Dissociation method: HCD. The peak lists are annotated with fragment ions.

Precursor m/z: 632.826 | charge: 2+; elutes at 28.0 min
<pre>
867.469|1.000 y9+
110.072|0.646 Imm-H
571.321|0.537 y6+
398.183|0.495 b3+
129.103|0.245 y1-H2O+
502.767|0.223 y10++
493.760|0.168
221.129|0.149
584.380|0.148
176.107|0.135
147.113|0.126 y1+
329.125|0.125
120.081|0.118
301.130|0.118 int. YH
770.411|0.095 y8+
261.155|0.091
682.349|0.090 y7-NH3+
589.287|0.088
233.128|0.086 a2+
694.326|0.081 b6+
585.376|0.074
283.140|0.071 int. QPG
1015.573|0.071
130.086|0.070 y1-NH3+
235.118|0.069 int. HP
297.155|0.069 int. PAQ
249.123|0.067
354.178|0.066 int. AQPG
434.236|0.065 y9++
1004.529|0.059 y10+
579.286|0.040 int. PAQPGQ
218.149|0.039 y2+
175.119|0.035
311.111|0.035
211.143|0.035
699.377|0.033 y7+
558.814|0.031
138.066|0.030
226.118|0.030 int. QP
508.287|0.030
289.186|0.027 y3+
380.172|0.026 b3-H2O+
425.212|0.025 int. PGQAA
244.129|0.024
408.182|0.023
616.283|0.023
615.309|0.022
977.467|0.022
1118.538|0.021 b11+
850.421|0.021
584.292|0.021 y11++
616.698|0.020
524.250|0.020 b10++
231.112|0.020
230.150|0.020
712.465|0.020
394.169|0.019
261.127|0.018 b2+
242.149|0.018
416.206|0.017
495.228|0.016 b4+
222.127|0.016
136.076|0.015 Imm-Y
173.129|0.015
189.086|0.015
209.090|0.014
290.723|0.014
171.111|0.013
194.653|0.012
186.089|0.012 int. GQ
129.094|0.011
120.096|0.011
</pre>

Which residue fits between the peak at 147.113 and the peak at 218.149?
A gap of 71.036 fits alanine (A), residue mass 71.037.

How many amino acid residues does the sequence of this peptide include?
It has 12 residues.

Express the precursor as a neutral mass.
Mass (neutral) 1263.637 Da, computed as (m/z − 1.00728) × 2.

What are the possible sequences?
PYHPAQPGQAAK - very high

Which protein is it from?
Chondroitin sulfate synthase 2 (CHPF, Q8IZ52), residues 90 to 101.